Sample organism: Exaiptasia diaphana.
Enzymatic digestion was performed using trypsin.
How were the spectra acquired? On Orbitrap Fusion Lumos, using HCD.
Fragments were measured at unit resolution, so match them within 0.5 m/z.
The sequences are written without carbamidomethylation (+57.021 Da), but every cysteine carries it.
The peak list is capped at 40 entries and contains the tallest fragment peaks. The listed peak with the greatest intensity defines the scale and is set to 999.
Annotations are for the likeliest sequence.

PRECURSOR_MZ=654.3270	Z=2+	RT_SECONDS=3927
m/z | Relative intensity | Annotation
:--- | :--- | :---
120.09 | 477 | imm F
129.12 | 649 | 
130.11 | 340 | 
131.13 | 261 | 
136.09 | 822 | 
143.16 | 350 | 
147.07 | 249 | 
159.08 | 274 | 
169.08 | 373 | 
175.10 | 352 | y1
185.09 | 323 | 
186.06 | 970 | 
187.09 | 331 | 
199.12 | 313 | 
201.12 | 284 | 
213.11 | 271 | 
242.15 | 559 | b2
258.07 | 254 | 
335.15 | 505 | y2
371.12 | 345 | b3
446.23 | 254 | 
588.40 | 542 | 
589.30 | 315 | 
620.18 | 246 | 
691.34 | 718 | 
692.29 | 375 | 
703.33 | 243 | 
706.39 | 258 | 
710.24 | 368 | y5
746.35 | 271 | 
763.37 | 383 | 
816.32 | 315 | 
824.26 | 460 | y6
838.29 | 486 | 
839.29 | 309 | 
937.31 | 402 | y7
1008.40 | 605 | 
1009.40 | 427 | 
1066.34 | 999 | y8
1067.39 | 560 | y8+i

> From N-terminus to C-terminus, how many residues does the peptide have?
Residue count: 10.

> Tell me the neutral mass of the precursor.
The value is 1306.639 Da, the product of (m/z − 1.00728) and 2.

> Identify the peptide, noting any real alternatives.
IQELNFLDCR
Match confidence: very high